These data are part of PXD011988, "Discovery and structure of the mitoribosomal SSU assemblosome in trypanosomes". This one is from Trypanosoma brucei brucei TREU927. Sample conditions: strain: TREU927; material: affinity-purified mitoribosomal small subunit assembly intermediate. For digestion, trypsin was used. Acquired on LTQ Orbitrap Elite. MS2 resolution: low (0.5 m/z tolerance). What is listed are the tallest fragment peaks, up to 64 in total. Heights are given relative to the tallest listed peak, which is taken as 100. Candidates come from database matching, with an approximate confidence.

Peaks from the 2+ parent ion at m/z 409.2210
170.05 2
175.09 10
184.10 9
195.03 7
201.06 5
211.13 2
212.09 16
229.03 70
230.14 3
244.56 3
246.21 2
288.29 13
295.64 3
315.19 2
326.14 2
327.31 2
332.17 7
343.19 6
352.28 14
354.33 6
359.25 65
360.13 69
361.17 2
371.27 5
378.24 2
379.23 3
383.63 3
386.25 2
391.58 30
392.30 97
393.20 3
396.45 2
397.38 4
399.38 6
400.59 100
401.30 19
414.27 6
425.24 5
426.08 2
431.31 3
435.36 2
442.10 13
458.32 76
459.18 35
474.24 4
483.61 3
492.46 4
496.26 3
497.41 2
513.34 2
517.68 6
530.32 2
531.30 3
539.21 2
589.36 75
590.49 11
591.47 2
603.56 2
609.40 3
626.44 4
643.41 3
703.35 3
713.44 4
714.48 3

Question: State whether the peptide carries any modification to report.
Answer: None.

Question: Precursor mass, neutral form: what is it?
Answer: Neutral mass: 816.427 Da; formula: (m/z − 1.00728) × 2.

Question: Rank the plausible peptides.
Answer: NNMVALR
Assignment confidence: 99%

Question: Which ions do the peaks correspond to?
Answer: y1 at 175.09; a2 at 201.06; b2-H2O at 211.13; b2-NH3 at 212.09; b2 at 229.03; y2 at 288.29; a3 at 332.17; b3-NH3 at 343.19; y6++ at 352.28; y3 at 359.25; b3 at 360.13; b3 M+1 at 361.17; precursor-H2O++ at 400.59; b4-NH3 at 442.10; y4 at 458.32; y5 at 589.36; y5 M+1 at 590.49; b6 at 643.41; y6 at 703.35

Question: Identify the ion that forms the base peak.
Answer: For m/z 400.59, the assignment is precursor-H2O++: the whole peptide after loss of water.

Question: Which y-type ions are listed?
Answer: y1, y2, y3, y4, y5 and y6.

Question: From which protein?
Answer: Uncharacterized protein (Tb04.2L9.1360, Q581Q0), residues 35 to 41.